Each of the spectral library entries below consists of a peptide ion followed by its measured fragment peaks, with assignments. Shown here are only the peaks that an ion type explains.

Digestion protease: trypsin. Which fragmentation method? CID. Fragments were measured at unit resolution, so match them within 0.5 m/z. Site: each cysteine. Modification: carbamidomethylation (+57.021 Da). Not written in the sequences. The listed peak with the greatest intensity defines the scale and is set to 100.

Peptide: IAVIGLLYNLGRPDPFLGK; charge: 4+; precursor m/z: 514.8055
"284.09","6" "b3";"340.75","34" "b7²⁺"
"397.17","6" "b4";"405.25","11" "y11³⁺"
"454.02","25" "b5";"454.99","10" "b5 M+1"
"459.50","42" "y12³⁺";"493.78","100" "y9²⁺"
"497.12","67" "y13³⁺";"535.83","32" "b10²⁺"
"550.37","26" "y10²⁺";"567.13","42" "b6"
"568.14","20" "b6 M+1";"607.25","77" "y11²⁺"
"624.72","28" "y17³⁺";"680.24","52" "b7"
"681.24","20" "b7 M+1";"688.85","81" "y12²⁺"
"745.71","23" "y13²⁺";"957.26","7" "b9"
Probability: 99%